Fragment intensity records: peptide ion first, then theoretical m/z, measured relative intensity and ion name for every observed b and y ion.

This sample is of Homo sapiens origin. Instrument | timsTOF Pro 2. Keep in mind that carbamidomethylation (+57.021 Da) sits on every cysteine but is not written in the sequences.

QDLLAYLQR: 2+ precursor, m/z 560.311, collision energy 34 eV
{650.362, 100} = y5
{579.325, 56} = y4
{763.446, 37} = y6
{303.178, 31} = y2
{876.530, 28} = y7
{991.557, 27} = y8
{357.177, 17} = b3
{244.093, 16} = b2
{945.504, 16} = b8
{416.262, 16} = y3
{470.261, 16} = b4

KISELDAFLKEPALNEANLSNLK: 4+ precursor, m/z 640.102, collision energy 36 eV
{286.176, 100} = b5 2+
{759.436, 98} = y7
{688.399, 79} = y6
{835.462, 72} = b15 2+
{686.372, 68} = b6
{686.380, 67} = b12 2+
{637.853, 64} = b11 2+
{574.356, 62} = y5
{642.351, 62} = y12 2+
{721.898, 59} = b13 2+
{904.477, 59} = b8
{770.920, 57} = y14 2+
{461.272, 50} = y4
{888.479, 49} = y8
{374.240, 46} = y3
{757.409, 46} = b7
{1002.521, 45} = y9
{458.261, 43} = b4
{778.440, 40} = b14 2+
{1017.562, 40} = b9
{1186.643, 40} = y11
{1050.570, 23} = y19 2+
{1283.695, 23} = y12
{1555.873, 18} = b14
{1274.699, 14} = b11

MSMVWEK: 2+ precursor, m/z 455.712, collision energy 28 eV
{449.189, 100} = b4
{779.376, 99} = y6
{692.344, 56} = y5
{276.155, 46} = y2
{561.303, 42} = y4
{350.120, 41} = b3
{462.235, 37} = y3
{635.268, 33} = b5